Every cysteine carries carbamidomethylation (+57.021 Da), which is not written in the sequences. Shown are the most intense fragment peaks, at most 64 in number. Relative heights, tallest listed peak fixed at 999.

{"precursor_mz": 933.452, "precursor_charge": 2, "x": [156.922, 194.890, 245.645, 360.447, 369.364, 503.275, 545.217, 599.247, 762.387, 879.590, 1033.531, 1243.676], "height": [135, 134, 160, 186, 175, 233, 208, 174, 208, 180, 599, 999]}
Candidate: MSSTDTPLGTLQMLQDK [90%]
Modifications: none
Bonds covered: 4 of 16
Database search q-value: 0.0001
Neutral mass: 1864.889 Da
Residues whose order the peaks leave open: M1-T6, P7-L8, G9-L11, Q12-M13, L14-K17
Fragment annotation:
503.275: y4
762.387: y6
1033.531: y9
1243.676: y11

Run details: The study covers Spodoptera frugiperda and Trichoplusia ni. Experimental condition: strain: High Five; material: cells; extract: tryptic peptides, high pH reversed-phase prefractionated; method: MaxQuant Andromeda peak list, HCD FTMS. Peptides were produced with trypsin as the protease. Processing: isotope clusters collapsed and converted to charge 1; other peaks left as measured.